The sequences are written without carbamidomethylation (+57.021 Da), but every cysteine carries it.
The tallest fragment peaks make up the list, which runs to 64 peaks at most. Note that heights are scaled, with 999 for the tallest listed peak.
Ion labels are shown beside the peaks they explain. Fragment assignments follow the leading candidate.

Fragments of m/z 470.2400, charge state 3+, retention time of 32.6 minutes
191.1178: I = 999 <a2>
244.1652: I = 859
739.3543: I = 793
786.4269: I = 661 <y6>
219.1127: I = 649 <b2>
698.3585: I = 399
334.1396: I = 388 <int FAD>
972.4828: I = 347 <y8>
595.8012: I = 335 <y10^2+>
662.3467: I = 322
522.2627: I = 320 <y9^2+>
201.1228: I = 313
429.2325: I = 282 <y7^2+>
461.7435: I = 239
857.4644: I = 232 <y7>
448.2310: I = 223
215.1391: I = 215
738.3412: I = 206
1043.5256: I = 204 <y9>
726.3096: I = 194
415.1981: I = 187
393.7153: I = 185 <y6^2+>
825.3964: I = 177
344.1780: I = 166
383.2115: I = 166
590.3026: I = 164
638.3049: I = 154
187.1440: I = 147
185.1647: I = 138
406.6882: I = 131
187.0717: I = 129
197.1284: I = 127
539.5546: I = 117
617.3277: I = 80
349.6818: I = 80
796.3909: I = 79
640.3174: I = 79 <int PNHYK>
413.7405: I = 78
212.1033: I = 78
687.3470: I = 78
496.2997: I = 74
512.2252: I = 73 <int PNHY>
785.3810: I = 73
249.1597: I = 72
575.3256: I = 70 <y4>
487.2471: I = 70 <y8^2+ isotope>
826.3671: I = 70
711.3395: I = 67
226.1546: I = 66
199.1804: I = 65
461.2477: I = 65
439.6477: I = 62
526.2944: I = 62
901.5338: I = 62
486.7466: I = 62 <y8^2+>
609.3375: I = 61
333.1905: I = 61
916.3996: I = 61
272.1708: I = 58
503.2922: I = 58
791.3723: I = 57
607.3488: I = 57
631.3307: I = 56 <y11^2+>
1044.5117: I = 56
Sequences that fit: {"FAFADAPNHYKK": "secure, 99%"}
Modifications: none; Formula: C67H93N17O17; Monoisotopic mass: 1407.6935 Da; Precursor mass error: +3.3 ppm; Explained intensity: 41%; Bonds covered: 7 of 11; Organism: Homo sapiens; Precursor neutral mass: 1407.698 Da; Residues the ladder does not order: P7-N8, H9-K12

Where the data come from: This sample is of Homo sapiens origin. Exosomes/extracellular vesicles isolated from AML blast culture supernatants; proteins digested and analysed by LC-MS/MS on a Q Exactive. Sample details: material: exosomes (extracellular vesicles) from AML blasts; clinical group: acute myeloid leukemia; method: LC-MS/MS, Q Exactive. The proteins were cleaved with trypsin. The fragmentation method was HCD.